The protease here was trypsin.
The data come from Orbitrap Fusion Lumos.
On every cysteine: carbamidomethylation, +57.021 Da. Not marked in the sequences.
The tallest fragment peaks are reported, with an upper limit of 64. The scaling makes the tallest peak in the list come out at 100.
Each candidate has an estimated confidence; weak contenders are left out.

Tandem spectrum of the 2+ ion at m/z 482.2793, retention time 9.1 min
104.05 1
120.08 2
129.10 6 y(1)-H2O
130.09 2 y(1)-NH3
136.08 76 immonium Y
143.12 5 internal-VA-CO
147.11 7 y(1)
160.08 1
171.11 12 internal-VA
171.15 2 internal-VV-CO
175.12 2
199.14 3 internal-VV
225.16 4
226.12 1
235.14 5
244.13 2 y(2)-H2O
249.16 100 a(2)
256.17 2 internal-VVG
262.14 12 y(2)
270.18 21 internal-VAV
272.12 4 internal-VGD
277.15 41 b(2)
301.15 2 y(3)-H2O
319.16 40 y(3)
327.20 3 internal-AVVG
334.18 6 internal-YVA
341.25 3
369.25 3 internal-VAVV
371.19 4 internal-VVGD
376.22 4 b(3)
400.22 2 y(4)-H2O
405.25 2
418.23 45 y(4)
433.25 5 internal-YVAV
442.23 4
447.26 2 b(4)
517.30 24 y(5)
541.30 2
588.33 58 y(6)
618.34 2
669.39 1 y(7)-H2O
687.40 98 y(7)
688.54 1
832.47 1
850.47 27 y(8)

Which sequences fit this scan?
LYVAVVGDK
Est. probability: 0.99